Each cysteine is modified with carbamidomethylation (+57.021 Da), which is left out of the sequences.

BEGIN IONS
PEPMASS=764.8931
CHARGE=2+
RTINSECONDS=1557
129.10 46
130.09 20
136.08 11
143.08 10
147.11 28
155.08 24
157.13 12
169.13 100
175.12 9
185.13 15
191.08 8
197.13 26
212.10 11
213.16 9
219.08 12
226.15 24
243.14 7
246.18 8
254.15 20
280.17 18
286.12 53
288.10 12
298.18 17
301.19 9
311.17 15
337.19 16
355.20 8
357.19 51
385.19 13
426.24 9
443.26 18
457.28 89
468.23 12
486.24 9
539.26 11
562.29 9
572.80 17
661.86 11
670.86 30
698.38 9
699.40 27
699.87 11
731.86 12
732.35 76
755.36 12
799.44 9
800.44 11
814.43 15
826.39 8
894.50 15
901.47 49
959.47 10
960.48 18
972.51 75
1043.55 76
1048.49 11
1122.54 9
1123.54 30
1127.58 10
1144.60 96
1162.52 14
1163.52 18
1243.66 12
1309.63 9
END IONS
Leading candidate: MGPVTAASDNKPNVK
ID confidence: 99%
Modifications: none | Monoisotopic mass: 1527.7715 Da | Matched intensity: 67% | Bond coverage: 9 of 14 | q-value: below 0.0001 | Taxon: Dreissena polymorpha | Measured neutral mass: 1527.772 Da | Stretches of unproven order: M1-G2, S8-K11, P12-N13
Ion assignments:
ion	m/z
int(PV-CO)	169.13
y11	1144.60
y4	457.28
y10	1043.55
y9	972.51
b3	286.12
a4	357.19
y8	901.47
y1-H2O	129.10
y13++	670.86
y1	147.11
int(PV)	197.13
int(GP)	155.08
int(KP)	226.15
int(GPV)	254.15
y1-NH3	130.09
int(PVT-H2O)	280.17
int(PVT)	298.18
y11++	572.80
int(PNV)	311.17
b4	385.19
y12	1243.66
b5-H2O	468.23
int(PN)	212.10
b6-H2O	539.26
y13-H2O++	661.86
int(AA)	143.08
b5	486.24
y2	246.18
int(GPVT)	355.20
int(NK)	243.14

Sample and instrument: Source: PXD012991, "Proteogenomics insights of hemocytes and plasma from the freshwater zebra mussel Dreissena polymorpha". Organism(s): Dreissena polymorpha. Proteolytic enzyme: trypsin. Run on Q Exactive.